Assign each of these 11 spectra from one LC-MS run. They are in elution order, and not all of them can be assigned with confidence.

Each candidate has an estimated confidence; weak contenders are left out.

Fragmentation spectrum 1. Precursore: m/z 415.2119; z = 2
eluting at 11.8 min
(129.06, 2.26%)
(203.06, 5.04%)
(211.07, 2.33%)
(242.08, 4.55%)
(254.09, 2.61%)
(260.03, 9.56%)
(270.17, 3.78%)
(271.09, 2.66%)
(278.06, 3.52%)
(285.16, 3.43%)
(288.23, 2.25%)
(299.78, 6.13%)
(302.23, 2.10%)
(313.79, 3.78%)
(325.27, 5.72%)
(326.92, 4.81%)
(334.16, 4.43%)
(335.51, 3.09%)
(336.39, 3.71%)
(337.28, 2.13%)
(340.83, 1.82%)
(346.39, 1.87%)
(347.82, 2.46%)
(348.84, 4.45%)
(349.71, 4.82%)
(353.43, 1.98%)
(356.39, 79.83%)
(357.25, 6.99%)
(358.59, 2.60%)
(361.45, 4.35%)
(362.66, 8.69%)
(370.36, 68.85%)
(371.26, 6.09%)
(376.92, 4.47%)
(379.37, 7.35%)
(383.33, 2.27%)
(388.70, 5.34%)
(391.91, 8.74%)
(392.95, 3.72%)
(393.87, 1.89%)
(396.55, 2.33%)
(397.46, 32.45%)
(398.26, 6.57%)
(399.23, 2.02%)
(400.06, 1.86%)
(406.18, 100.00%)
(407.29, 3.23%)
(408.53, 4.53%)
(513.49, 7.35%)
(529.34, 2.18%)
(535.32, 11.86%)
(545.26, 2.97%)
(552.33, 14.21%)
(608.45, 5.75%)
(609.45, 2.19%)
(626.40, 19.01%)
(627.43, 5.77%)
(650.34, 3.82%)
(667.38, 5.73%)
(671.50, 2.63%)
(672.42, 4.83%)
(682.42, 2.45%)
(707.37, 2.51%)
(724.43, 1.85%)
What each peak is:
m/z 278.06: y3
m/z 545.26: y6
m/z 285.16: b2
m/z 552.33: b5
m/z 667.38: b6
m/z 724.43: b7
m/z 362.66: b7(2+)
m/z 260.03: y3-18
m/z 535.32: b5-17
m/z 650.34: b6-17
m/z 707.37: b7-17
m/z 406.18: p-18(2+)
Peptide call: QRGPIDGS (probable)
Theoretical neutral mass: 828.4090 Da
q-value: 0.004
Source protein: Uncharacterized protein YtzB (ytzB, O32065)
Species: Bacillus subtilis
Neutral mass: 828.409 Da
Cleavage: one end was not made by the enzyme

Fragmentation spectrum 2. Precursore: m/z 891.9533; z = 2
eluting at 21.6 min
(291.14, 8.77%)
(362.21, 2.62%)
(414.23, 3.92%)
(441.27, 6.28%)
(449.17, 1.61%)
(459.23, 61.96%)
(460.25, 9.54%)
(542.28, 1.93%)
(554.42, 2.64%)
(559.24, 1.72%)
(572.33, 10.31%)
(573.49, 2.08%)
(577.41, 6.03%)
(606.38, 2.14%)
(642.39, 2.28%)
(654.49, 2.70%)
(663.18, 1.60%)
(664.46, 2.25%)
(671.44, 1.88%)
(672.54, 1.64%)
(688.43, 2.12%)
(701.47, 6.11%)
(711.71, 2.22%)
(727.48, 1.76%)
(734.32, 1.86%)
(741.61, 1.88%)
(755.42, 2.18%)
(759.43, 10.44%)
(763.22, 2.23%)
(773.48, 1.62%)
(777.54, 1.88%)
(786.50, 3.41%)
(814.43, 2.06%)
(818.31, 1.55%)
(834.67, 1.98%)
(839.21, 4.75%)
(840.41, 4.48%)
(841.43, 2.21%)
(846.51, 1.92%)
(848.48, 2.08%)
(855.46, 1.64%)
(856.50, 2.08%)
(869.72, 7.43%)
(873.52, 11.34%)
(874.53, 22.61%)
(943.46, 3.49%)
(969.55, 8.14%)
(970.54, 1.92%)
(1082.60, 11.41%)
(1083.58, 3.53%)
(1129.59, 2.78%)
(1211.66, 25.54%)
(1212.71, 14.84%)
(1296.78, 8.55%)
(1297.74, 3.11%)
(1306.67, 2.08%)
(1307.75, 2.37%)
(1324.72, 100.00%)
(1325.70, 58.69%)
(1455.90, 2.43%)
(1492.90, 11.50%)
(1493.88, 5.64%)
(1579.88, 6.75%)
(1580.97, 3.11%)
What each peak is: none made
Peptide call: no confident match
Neutral mass: 1781.892 Da

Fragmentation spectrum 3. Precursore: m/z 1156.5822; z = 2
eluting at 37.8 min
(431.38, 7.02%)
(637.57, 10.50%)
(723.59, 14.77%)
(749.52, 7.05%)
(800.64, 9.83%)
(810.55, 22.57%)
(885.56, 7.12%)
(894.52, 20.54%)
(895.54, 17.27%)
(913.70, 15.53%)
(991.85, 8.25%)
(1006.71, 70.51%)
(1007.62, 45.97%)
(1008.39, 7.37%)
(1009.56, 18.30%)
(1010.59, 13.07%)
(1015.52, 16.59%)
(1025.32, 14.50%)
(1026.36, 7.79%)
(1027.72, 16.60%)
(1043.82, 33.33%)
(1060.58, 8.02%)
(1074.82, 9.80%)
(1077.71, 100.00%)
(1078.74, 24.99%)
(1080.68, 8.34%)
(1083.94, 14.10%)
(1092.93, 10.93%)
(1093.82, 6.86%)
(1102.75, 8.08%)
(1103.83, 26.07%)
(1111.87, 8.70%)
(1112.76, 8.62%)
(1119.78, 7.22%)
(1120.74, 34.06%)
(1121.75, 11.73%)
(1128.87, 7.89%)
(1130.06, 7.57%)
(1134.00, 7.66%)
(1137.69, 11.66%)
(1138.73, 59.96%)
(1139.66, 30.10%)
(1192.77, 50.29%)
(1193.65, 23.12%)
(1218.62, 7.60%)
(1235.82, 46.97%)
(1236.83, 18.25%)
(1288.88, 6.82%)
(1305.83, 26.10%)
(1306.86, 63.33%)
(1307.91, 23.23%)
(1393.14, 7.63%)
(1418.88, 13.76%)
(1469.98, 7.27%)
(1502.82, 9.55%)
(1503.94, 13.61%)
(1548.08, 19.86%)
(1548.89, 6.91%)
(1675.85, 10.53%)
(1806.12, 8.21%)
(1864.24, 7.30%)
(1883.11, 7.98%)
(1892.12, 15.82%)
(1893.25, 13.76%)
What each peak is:
m/z 431.38: y4
m/z 723.59: y6
m/z 810.55: y7
m/z 1006.71: y9
m/z 1077.71: y10
m/z 1192.77: y11
m/z 1305.83: y12
m/z 1418.88: y13
m/z 1548.08: y14
m/z 1675.85: y15
m/z 1892.12: y17
m/z 1043.82: y19(2+)
m/z 637.57: b6
m/z 894.52: b8
m/z 1120.74: b10
m/z 1235.82: b11
m/z 1306.86: b12
m/z 1502.82: b14
m/z 1083.94: b20(2+)
m/z 1060.58: y10-17
m/z 1102.75: b10-18
m/z 1103.83: b10-17
m/z 1864.24: b17-18
m/z 1078.74: y10 isotope
m/z 1121.75: b10 isotope
m/z 1193.65: y11 isotope
m/z 1236.83: b11 isotope
m/z 1307.91: b12 isotope
m/z 1548.89: y14 isotope
m/z 1893.25: y17 isotope
Peptide call: LIGHSEQELLDAPVSYEAGRQ (confident)
Theoretical neutral mass: 2311.1444 Da
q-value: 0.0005
Source protein: Serine protease Do-like HtrB (htrB, Q9R9I1)
Species: Bacillus subtilis
Neutral mass: 2311.150 Da
Cleavage: one end was not made by the enzyme

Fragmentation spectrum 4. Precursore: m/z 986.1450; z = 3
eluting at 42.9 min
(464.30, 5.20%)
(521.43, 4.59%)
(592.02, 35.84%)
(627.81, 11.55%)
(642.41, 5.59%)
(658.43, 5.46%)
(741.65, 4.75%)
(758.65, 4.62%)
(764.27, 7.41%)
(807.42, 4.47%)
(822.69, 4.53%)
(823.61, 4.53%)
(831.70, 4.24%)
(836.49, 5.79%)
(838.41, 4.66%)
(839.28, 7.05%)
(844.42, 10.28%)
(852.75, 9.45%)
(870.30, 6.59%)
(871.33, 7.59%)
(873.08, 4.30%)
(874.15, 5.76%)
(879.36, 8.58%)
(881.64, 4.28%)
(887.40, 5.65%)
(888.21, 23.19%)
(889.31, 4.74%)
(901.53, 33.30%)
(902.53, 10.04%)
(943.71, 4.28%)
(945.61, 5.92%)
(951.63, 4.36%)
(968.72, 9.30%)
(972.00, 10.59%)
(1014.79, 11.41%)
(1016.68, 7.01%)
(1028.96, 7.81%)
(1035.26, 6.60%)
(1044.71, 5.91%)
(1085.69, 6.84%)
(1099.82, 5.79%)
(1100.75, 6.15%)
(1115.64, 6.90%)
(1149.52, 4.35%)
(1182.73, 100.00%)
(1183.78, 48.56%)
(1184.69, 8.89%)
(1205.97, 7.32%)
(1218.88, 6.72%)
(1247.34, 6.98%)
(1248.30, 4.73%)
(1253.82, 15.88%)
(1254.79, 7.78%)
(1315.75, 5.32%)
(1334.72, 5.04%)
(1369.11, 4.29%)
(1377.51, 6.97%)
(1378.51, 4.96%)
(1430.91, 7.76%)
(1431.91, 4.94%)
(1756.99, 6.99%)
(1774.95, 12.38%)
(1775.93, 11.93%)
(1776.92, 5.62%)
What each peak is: none made
Peptide call: unidentified
Neutral mass: 2955.413 Da

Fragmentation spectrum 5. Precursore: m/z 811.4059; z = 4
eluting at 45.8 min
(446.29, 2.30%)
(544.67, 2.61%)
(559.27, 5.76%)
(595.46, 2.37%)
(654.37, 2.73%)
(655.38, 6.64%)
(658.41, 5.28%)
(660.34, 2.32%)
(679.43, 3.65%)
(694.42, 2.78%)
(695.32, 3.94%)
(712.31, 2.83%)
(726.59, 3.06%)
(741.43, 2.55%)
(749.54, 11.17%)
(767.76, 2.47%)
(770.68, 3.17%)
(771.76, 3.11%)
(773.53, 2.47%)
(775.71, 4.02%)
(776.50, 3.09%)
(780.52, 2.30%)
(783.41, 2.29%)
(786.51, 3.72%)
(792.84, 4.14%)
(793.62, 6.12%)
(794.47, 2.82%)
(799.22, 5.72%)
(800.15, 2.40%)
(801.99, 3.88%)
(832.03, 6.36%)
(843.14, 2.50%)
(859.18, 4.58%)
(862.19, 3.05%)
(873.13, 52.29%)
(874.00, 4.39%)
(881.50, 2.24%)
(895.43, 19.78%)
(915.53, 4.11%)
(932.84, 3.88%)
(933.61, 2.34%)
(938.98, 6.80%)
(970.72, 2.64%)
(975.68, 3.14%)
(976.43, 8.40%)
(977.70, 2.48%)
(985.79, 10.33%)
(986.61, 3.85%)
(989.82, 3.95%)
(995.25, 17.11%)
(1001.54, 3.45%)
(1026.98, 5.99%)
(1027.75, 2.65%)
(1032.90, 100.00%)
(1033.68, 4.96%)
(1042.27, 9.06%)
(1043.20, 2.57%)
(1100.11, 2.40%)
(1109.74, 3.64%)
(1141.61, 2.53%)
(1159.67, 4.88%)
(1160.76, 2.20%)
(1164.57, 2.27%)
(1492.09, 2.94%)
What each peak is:
m/z 446.29: y4
m/z 559.27: y5
m/z 658.41: y6
m/z 786.51: y7
m/z 915.53: y8
m/z 1159.67: y10
m/z 749.54: y13(2+)
m/z 873.13: b14(2+)
m/z 985.79: b16(2+)
m/z 1042.27: b17(2+)
m/z 895.43: b22(3+)
m/z 995.25: b25(3+)
m/z 1141.61: y10-18
m/z 976.43: b16-18(2+)
m/z 1032.90: b26(3+) or b17-18(2+)
m/z 1160.76: y10 isotope
Peptide call: NMERLNQSNDRLC[Carbamidomethyl]IPQIDEEQVLEGLK with an M+1 precursor (possible); alternatively NMERLNQSN[Deamidated]DRLC[Carbamidomethyl]IPQIDEEQVLEGLK (unlikely); alternatively N[Deamidated]MERLNQSNDRLC[Carbamidomethyl]IPQIDEEQVLEGLK (unlikely); alternatively NMERLN[Deamidated]QSNDRLC[Carbamidomethyl]IPQIDEEQVLEGLK (unlikely)
The extra dalton could be deamidation or an isotope peak.
Source protein: Branched-chain-amino-acid aminotransferase 2 (ilvK, P39576)
Species: Bacillus subtilis
Neutral mass: 3241.594 Da (M+1 peak)

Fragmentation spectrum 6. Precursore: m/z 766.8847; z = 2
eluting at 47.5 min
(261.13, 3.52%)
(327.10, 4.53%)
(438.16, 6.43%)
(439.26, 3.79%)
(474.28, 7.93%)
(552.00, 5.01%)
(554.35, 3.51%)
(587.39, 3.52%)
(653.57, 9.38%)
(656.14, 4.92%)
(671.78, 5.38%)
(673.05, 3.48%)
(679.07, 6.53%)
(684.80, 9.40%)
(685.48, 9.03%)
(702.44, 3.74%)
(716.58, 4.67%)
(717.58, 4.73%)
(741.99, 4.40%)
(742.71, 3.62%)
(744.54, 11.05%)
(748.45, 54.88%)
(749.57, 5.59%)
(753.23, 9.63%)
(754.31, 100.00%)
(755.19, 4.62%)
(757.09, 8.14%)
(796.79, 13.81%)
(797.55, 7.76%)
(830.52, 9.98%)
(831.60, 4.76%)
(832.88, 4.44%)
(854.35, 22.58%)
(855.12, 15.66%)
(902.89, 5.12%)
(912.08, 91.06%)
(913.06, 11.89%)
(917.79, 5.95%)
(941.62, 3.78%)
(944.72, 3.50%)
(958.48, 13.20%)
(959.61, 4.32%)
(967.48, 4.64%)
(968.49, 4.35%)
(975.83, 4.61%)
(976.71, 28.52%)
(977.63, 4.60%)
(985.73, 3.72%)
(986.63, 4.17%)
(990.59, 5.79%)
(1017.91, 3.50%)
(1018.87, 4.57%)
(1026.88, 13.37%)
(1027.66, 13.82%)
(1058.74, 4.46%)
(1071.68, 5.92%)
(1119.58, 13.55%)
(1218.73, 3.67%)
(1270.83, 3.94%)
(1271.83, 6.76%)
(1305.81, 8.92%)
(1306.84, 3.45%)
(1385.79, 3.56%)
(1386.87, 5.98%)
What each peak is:
m/z 744.54: y8
m/z 990.59: y10
m/z 1119.58: y11
Peptide call: SVNIEDMGADALGIK (likely); alternatively M[Oxidation]NYMKAENLKFK (unlikely)
More than one peptide fits the precursor and some of the fragments.
Neutral mass: 1531.755 Da

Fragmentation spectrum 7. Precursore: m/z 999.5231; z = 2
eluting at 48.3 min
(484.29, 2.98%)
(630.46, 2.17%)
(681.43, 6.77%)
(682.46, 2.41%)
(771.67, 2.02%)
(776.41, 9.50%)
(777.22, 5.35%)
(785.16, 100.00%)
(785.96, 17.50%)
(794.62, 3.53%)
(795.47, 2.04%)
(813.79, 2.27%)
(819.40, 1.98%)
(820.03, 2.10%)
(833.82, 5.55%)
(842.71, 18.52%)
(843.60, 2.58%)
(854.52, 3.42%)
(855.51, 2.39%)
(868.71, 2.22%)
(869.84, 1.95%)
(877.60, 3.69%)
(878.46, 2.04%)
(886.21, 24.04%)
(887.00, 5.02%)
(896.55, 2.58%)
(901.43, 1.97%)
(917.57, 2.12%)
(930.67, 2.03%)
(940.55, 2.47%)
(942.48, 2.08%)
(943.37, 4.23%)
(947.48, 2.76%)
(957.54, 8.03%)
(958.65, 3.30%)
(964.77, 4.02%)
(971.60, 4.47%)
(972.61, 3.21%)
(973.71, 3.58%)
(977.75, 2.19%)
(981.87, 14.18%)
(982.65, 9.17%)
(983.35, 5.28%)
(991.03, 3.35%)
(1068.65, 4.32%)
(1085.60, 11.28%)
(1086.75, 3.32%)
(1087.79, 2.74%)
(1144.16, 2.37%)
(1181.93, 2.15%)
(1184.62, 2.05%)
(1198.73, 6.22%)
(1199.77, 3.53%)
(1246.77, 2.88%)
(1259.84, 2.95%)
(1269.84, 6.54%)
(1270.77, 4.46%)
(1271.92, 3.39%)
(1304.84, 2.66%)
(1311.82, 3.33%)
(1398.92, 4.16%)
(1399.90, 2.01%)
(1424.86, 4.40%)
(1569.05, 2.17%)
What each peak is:
m/z 681.43: y5
m/z 957.54: y7
m/z 1085.60: y8
m/z 1198.73: y9
m/z 1269.84: y10
m/z 1398.92: y11
m/z 1569.05: y13
m/z 785.16: y13(2+)
m/z 842.71: y14(2+)
m/z 886.21: y15(2+)
m/z 940.55: y7-17
m/z 1068.65: y8-17
m/z 896.55: b9-17
m/z 682.46: y5 isotope
m/z 958.65: y7 isotope
m/z 1086.75: y8 isotope
m/z 1199.77: y9 isotope
m/z 1270.77: y10 isotope
m/z 1399.90: y11 isotope
Peptide call: NISN[Deamidated]GLEAIQYLRNTYK (confident)
Theoretical neutral mass: 1997.0218 Da
Source protein: 2-oxoglutarate dehydrogenase E1 component (odhA, P23129)
Species: Bacillus subtilis
Neutral mass: 1997.032 Da

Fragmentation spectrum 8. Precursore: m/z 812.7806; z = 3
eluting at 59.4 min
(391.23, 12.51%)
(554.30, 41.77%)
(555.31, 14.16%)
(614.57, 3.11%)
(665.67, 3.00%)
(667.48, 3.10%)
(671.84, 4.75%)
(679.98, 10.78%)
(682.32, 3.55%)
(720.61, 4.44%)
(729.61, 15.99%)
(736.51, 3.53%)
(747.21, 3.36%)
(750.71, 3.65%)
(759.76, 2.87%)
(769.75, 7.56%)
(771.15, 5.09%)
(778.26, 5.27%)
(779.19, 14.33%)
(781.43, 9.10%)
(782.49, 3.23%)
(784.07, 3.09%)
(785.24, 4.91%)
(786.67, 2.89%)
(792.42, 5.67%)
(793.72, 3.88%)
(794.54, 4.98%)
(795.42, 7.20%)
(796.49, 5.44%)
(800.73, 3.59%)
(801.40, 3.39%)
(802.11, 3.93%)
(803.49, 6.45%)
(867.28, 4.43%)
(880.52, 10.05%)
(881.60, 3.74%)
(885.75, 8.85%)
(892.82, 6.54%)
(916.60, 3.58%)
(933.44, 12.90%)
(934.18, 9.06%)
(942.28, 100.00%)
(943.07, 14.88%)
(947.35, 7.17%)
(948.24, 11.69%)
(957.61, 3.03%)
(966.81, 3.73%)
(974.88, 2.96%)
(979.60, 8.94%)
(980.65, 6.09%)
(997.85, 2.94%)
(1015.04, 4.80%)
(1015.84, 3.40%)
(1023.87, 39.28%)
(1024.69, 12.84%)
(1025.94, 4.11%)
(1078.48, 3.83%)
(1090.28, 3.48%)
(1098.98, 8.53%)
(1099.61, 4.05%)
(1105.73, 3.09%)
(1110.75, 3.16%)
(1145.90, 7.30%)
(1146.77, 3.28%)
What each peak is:
m/z 391.23: y3
m/z 554.30: y4
m/z 667.48: y5
m/z 781.43: y6
m/z 880.52: y7
m/z 979.60: y8
m/z 792.42: b7
m/z 679.98: b12(2+)
m/z 729.61: b13(2+)
m/z 779.19: b14(2+)
m/z 885.75: b16(2+)
m/z 942.28: b17(2+)
m/z 1023.87: b18(2+)
m/z 933.44: b17-18(2+) or b17-17(2+)
m/z 555.31: y4 isotope
m/z 782.49: y6 isotope
m/z 881.60: y7 isotope
m/z 980.65: y8 isotope
Peptide call: QINEHGIQPIDLVVVNLYPFK (probable)
Theoretical neutral mass: 2435.3213 Da
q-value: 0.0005
Source protein: Bifunctional purine biosynthesis protein PurH (purH, P12048)
Species: Bacillus subtilis
Neutral mass: 2435.320 Da
Cleavage: one end was not made by the enzyme

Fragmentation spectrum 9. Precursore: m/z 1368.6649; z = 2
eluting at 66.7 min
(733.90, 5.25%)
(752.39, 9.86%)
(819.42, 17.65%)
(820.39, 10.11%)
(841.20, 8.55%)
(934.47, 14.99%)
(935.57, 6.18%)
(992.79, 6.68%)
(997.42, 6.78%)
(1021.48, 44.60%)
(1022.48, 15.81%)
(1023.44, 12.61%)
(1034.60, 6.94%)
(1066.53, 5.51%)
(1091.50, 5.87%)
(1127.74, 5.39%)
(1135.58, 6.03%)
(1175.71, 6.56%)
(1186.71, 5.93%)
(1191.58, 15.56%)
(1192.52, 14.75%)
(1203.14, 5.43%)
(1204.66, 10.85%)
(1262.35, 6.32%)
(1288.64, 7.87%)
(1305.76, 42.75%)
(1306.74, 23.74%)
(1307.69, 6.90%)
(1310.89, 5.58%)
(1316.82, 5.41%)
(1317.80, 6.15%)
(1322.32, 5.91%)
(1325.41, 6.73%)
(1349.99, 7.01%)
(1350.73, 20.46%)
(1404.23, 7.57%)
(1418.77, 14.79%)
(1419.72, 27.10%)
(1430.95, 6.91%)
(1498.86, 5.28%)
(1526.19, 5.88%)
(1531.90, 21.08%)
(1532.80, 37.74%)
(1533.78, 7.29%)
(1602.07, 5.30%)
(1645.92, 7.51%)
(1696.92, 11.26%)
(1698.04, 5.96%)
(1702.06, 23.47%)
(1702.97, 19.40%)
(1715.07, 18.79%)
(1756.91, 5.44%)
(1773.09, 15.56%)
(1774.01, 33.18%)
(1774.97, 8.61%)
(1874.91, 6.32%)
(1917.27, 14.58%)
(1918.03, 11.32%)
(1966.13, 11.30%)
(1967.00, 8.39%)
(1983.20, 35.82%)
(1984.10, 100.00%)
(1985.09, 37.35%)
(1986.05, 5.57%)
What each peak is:
m/z 819.42: y7
m/z 934.47: y8
m/z 1021.48: y9
m/z 1191.58: y11
m/z 1419.72: y13
m/z 1532.80: y14
m/z 1645.92: y15
m/z 1774.01: y17
m/z 1984.10: y19
m/z 992.79: y19(2+)
m/z 752.39: b7
m/z 1316.82: b13
m/z 1602.07: b16
m/z 1715.07: b17
m/z 1288.64: y12-18
m/z 1756.91: y17-17
m/z 1966.13: y19-18
m/z 1696.92: b17-18
m/z 1175.71: a12
m/z 820.39: y7 isotope
m/z 935.57: y8 isotope
m/z 1022.48: y9 isotope
m/z 1192.52: y11 isotope
m/z 1533.78: y14 isotope
m/z 1774.97: y17 isotope
m/z 1967.00: y19-18 isotope
m/z 1985.09: y19 isotope
Peptide call: YAESMGLPIAGIIIN[Deamidated]GISDSPDEDEK with an M+1 precursor (probable)
Theoretical neutral mass: 2734.2895 Da
Source protein: ATP-dependent dethiobiotin synthetase BioD (bioD, P53558)
Species: Bacillus subtilis
Neutral mass: 2735.315 Da (M+1 peak)

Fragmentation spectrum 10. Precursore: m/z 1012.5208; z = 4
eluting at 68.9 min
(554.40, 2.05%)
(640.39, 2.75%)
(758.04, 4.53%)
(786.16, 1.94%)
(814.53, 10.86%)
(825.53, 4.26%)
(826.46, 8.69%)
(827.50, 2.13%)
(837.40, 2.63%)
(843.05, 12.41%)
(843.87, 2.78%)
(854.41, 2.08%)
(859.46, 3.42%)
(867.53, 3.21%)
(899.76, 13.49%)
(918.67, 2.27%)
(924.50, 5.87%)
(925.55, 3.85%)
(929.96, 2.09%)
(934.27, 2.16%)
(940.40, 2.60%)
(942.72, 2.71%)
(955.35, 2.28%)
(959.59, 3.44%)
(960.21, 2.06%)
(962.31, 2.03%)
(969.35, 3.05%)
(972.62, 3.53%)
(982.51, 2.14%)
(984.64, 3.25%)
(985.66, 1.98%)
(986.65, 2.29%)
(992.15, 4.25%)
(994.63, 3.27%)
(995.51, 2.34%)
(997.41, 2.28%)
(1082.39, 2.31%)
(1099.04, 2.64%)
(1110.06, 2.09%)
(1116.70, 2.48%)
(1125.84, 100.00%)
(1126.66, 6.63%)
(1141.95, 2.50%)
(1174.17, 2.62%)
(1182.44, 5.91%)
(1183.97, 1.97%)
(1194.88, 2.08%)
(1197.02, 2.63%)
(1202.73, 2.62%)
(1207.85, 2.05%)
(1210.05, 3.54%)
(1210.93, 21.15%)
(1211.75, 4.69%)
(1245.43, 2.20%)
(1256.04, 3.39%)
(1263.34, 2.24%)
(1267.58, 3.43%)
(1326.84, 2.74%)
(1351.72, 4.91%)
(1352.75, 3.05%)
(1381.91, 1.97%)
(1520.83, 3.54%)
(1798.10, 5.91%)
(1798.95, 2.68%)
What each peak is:
m/z 867.53: y7
m/z 924.50: y8
m/z 1520.83: y14
m/z 825.53: y15(2+)
m/z 992.15: y18(2+)
m/z 1125.84: y21(2+)
m/z 1210.93: y23(2+)
m/z 640.39: b7
m/z 826.46: b9
m/z 994.63: b11
m/z 1351.72: b14
m/z 814.53: b16(2+)
m/z 843.05: b17(2+)
m/z 1798.10: b18
m/z 899.76: b18(2+)
m/z 827.50: b9 isotope
m/z 925.55: y8 isotope
m/z 995.51: b11 isotope
m/z 1352.75: b14 isotope
m/z 1798.95: b18 isotope
Peptide call: IAAEAIAGEPAEIDYLGIPAVVFSEPELASVGYTE[Carbamidomethyl]AQAK (unlikely)
Neutral mass: 4046.054 Da

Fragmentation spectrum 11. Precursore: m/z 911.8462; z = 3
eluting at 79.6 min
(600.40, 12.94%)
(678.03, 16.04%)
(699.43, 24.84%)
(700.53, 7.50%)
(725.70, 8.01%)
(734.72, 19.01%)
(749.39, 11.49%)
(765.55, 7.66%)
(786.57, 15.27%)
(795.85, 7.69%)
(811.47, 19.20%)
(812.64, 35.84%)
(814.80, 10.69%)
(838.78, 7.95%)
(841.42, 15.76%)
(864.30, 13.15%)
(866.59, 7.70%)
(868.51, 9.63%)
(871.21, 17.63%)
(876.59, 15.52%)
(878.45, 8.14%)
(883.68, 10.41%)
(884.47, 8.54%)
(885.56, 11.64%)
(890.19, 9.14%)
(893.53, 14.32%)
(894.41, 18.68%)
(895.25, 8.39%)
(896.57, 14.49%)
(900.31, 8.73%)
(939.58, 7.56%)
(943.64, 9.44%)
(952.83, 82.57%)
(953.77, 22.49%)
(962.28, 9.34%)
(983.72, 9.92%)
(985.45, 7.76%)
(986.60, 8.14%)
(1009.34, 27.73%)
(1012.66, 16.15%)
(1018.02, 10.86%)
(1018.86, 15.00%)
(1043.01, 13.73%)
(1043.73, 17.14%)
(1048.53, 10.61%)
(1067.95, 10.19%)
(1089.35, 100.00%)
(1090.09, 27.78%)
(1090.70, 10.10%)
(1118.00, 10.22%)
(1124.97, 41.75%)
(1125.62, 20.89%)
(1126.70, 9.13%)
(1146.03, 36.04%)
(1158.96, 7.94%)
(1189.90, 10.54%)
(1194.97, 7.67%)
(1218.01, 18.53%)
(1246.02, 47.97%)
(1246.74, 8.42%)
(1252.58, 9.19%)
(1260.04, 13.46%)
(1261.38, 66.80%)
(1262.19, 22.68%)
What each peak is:
m/z 600.40: y5
m/z 699.43: y6
m/z 812.64: y7
m/z 1012.66: y9
m/z 962.28: y17(2+)
m/z 1018.86: y18(2+)
m/z 811.47: b7
m/z 939.58: b8
m/z 1018.02: b18(2+)
m/z 1124.97: b20(2+)
m/z 1246.02: b22(2+)
m/z 893.53: y8-18
m/z 1246.74: b11-18
m/z 700.53: y6 isotope
Peptide call: DLIDQLLKPEVQESLTVLVDQLPK (probable)
Theoretical neutral mass: 2732.5212 Da
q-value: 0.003
Source protein: Uncharacterized protein YjlC (yjlC, O34633)
Species: Bacillus subtilis
Neutral mass: 2732.517 Da
Cleavage: one end was not made by the enzyme

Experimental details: Taxon: Bacillus subtilis subsp. subtilis str. 168. Sample details: strain: 168 trp+; material: cells (intracellular proteins); extract: Lys-C digest; method: LTQ Orbitrap Elite, CID. Peptide fragmentation: CID. Fragments were measured at unit resolution, so match them within 0.5 m/z.